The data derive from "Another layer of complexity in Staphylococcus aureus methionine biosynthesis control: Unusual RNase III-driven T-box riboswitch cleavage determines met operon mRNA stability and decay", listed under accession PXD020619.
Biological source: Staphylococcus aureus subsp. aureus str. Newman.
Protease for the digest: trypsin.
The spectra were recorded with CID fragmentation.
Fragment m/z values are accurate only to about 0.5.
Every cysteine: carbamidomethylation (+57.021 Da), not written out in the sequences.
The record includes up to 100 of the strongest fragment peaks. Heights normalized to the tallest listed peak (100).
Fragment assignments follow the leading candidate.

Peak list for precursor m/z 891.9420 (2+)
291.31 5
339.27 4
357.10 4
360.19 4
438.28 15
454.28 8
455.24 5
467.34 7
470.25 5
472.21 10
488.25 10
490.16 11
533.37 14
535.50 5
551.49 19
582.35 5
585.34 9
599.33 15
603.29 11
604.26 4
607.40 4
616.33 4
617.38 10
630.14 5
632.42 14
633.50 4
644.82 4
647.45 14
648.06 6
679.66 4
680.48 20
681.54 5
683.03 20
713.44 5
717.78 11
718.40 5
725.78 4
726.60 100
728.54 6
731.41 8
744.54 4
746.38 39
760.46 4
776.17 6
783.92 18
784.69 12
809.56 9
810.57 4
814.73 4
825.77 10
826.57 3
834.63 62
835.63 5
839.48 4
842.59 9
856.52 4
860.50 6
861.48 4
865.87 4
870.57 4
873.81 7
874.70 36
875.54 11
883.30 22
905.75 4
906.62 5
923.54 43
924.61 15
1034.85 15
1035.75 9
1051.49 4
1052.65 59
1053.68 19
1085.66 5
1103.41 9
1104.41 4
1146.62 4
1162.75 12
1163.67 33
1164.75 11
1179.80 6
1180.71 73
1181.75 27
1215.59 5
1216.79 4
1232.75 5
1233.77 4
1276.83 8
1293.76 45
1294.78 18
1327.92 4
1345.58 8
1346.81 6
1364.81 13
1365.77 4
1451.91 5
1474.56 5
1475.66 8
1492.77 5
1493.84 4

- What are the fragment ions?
  291.31  y2 +K[+8.0142]K[+8.0142]
438.28  y3 +F
551.49  y4 +L
680.48  y5 +E
809.56  y6 +E
923.54  y7 +N
1052.65  y8 +E
1180.71  y9 +Q
1293.76  y10 +L
647.45  y10++
1364.81  y11 +A
683.03  y11++
1451.91  y12 +S
726.60  y12++
783.92  y13++ +D
834.63  y14++ +T
490.16  b5
603.29  b6 +L
731.41  b7 +Q
860.50  b8 +E
1103.41  b10 +NE
1345.58  b12 +EL
1492.77  b13 +F
533.37  y4-H2O
906.62  y7-NH3
1162.75  y9-H2O
1163.67  y9-NH3
472.21  b5-H2O
585.34  b6-H2O
713.44  b7-H2O
1215.59  b11-NH3
1475.66  b13-NH3
883.30  precursor-H2O++
604.26  b6 isotope
681.54  y5 isotope
810.57  y6 isotope
861.48  b8 isotope
924.61  y7 isotope
1053.68  y8 isotope
1104.41  b10 isotope
1164.75  y9-NH3 isotope
1181.75  y9 isotope
1294.78  y10 isotope
1365.77  y11 isotope
1493.84  b13 isotope

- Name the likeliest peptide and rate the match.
  DTDSALQENEELFK[+8.0142]K[+8.0142] - very high, 99%